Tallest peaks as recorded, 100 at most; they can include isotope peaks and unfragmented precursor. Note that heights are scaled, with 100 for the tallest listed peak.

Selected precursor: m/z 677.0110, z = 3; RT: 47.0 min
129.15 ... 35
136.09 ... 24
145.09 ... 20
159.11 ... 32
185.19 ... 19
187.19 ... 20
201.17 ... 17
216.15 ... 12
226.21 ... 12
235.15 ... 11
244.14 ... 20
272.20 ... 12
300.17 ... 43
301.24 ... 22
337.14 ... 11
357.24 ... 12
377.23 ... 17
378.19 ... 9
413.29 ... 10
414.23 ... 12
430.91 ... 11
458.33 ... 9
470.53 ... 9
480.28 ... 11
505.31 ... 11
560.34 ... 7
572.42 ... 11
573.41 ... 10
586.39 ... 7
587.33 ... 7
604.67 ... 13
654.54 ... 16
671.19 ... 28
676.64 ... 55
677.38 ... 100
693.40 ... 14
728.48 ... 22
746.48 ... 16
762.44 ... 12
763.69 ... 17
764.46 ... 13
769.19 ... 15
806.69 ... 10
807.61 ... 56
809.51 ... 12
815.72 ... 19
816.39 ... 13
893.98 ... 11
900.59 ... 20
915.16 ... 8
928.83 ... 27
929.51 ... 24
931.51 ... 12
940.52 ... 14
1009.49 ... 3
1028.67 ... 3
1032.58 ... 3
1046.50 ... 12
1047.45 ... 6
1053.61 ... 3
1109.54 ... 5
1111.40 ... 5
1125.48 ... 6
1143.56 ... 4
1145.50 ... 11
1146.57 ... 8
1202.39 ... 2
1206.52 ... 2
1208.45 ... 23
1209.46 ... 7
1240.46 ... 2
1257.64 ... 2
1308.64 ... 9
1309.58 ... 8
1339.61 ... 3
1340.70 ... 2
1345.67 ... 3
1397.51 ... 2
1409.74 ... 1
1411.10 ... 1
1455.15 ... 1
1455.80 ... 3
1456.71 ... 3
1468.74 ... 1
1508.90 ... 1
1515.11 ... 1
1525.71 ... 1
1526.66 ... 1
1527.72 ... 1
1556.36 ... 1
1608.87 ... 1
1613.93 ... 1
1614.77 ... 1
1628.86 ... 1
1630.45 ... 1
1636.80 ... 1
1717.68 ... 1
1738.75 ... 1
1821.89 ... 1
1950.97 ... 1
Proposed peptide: ATGWSAFYVDGKWVEGKK
Conf.: 0.98
Also possible: n/a
Modified residues: none; Explained intensity: 34%; Cleavages seen: 11 of 17; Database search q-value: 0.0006; Order not shown by the fragments: A1-T2, G11-K12, V14-K18
Peak identities:
m/z 560.34: y5
m/z 746.48: y6
m/z 931.51: y8
m/z 1046.50: y9
m/z 1145.50: y10
m/z 1308.64: y11
m/z 1455.80: y12
m/z 728.48: y12 2+
m/z 1526.66: y13
m/z 763.69: y13 2+
m/z 1613.93: y14
m/z 807.61: y14 2+
m/z 900.59: y15 2+
m/z 928.83: y16 2+
m/z 129.15: y1-H2O
m/z 1028.67: y9-H2O
m/z 145.09: a2
m/z 693.40: a7
m/z 671.19: precursor-H2O 3+
m/z 136.09: imm. Y
m/z 159.11: imm. W
m/z 1047.45: y9 M+1
m/z 1146.57: y10 M+1
m/z 1309.58: y11 M+1
m/z 1456.71: y12 M+1
m/z 1527.72: y13 M+1
m/z 1614.77: y14 M+1

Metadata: Digested with trypsin. Instrument: Orbitrap Fusion (fragmentation by HCD). Fragment tolerance: 0.5 m/z.